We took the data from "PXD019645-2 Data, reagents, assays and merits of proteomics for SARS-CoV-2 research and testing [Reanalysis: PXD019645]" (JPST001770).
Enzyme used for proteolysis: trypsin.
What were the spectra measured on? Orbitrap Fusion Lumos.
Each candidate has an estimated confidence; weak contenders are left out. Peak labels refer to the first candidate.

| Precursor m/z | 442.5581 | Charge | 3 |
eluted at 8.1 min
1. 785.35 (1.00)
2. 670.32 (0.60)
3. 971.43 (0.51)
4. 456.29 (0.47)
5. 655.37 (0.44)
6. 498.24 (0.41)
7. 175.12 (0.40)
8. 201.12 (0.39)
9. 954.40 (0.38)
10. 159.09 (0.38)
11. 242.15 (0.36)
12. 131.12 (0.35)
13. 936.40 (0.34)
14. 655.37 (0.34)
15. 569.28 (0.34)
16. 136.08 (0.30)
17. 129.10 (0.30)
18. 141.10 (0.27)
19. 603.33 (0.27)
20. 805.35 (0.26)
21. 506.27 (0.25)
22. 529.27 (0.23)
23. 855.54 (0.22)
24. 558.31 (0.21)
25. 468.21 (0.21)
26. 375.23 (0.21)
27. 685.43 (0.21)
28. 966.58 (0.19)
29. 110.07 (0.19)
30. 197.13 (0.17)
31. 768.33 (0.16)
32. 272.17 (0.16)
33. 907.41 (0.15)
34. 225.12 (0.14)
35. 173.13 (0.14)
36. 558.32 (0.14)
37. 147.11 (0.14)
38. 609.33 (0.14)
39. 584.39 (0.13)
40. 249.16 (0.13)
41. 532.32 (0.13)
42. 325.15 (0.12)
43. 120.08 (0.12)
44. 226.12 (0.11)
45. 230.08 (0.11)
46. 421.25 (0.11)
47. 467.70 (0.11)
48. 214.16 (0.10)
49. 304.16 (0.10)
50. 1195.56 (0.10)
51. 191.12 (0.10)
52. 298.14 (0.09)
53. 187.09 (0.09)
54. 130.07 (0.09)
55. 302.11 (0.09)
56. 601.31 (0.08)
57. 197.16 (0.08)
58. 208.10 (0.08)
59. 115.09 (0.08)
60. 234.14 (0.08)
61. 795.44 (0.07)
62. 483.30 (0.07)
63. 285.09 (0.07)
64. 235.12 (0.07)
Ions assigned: y1+ (175.12), y2+ (304.16), y4+ (498.24), y5+ (569.28), y6+ (670.32), y7+ (785.35), y8+ (971.43), b2+ (242.15), y7-NH3+ (768.33), y8-NH3+ (954.40), b2-NH3+ (225.12), a2+ (214.16), immonium H (110.07), immonium W (159.09)
Best candidate: LQLWDTAGHER
Confidence: confident, 99%
Also possible: none
PTMs: none | Formula: C58H88N18O18 | Monoisotopic mass: 1324.6524 Da | Share of listed intensity explained: 37% | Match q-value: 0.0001 | Observed mass: 1324.652 Da